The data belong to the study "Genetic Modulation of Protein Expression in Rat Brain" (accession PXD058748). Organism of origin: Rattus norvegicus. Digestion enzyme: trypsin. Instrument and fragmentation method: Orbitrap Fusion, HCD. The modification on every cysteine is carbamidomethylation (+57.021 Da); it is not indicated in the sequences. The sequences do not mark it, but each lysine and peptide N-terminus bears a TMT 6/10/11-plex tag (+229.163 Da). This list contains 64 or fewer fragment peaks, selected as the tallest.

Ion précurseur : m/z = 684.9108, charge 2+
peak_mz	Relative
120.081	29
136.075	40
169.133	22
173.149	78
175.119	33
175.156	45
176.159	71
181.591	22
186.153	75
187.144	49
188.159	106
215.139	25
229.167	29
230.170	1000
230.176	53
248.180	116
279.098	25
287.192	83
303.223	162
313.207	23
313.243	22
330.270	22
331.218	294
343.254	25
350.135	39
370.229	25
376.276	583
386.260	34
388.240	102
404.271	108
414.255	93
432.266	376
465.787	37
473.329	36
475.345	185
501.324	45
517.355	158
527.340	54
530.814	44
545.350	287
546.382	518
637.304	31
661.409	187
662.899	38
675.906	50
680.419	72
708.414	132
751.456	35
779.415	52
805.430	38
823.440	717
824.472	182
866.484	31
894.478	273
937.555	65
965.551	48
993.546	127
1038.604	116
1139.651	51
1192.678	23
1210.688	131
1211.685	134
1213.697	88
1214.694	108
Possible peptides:
1. TTLYDAVK (0.99)
Formula: C57[13C]8H107N11[15N]2O18 | Theoretical neutral mass: 1367.8066 Da | Measured neutral mass: 1367.807 Da | Residues the ladder does not order: none
Matched peaks: 376.28 y1+, 475.35 y2+, 546.38 y3+, 661.41 y4+, 824.47 y5+, 937.56 y6+, 1038.60 y7+, 331.22 b1+, 432.27 b2+, 545.35 b3+, 708.41 b4+, 823.44 b5+, 894.48 b6+, 993.55 b7+, 414.26 b2-H2O+, 527.34 b3-H2O+, 805.43 b5-H2O+, 303.22 a1+, 404.27 a2+, 517.36 a3+, 680.42 a4+, 866.48 a6+, 965.55 a7+, 675.91 precursor-H2O++, 187.14 int TL-CO, 215.14 int TL, 279.10 int YD, 350.14 int YDA, 136.08 Y immonium, 230.17 tag ion